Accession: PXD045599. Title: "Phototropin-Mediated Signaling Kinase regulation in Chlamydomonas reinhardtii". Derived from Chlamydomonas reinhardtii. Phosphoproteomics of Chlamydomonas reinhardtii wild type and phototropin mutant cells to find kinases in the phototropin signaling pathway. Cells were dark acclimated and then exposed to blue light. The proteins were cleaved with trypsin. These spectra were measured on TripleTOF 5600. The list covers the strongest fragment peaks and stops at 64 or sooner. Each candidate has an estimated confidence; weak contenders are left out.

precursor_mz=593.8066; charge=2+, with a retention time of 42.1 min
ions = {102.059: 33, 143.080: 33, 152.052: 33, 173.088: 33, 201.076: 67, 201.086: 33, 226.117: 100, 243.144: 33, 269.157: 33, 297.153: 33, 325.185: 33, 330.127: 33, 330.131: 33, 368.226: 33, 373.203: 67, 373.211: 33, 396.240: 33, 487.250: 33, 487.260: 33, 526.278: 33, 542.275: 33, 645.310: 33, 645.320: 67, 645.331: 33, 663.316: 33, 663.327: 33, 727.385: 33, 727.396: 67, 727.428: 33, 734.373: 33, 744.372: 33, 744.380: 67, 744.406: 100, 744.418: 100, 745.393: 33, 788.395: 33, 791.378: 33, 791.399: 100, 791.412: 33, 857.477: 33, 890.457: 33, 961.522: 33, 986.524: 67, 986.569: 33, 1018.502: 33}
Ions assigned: [(663.327, "y7"), (734.373, "y8 +A"), (791.378, "y9 +G"), (890.457, "y10 +V"), (1018.502, "y12 +GA"), (226.117, "b3 +APG"), (297.153, "b4 +A"), (727.385, "y9-CH4SO"), (269.157, "a4")]
Rank 1: APGAVGAAAAAM(ox)GR - 0.90
Modified residues: oxidation on M12 | Calculated monoisotopic mass: 1185.5924 Da | Precursor error: +5.2 ppm | Share of listed intensity explained: 19% | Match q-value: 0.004 | Source protein: Uncharacterized protein (CHLRE_10g454600v5, A0A2K3DBE6) | Organism: Chlamydomonas reinhardtii | Observed mass: 1185.599 Da | Order not shown by the fragments: A1-P2, A8-R14